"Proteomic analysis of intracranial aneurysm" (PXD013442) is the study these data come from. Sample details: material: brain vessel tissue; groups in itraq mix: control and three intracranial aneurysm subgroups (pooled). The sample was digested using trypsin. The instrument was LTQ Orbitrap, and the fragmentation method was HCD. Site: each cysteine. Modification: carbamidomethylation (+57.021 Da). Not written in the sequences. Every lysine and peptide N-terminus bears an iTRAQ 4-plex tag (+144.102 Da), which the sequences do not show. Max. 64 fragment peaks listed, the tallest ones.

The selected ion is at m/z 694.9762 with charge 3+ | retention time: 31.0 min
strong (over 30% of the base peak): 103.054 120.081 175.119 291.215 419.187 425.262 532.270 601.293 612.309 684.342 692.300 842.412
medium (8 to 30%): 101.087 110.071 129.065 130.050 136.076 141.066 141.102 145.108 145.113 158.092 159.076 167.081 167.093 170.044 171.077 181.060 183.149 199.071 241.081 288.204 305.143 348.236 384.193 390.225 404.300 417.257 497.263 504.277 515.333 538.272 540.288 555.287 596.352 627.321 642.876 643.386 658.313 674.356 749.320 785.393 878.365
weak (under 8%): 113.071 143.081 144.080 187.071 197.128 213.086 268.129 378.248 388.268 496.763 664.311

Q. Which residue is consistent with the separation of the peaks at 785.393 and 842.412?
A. The gap is 57.019, which matches glycine (G), residue mass 57.021.

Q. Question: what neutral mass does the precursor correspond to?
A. (m/z − 1.00728) × 3 = 2081.907 Da.

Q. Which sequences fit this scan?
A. CNLCGEESFGTGSDHLR (99%)

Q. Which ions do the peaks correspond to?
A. 175.12 = y1 +R | 288.20 = y2 +L | 425.26 = y3 +H | 540.29 = y4 +D | 627.32 = y5 +S | 684.34 = y6 +G | 785.39 = y7 +T | 842.41 = y8 +G | 305.14 = b1 +C | 419.19 = b2 +N | 532.27 = b3 +L | 692.30 = b4 +C | 749.32 = b5 +G | 878.37 = b6 +E | 158.09 = y1-NH3 | 384.19 = y7-H2O++ | 504.28 = a3 | 141.07 = internal-GT-H2O | 159.08 = internal-GT | 187.07 = internal-GE | 110.07 = immonium H | 120.08 = immonium F | 145.11 = whole tag

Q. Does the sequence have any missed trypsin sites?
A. Count: 0.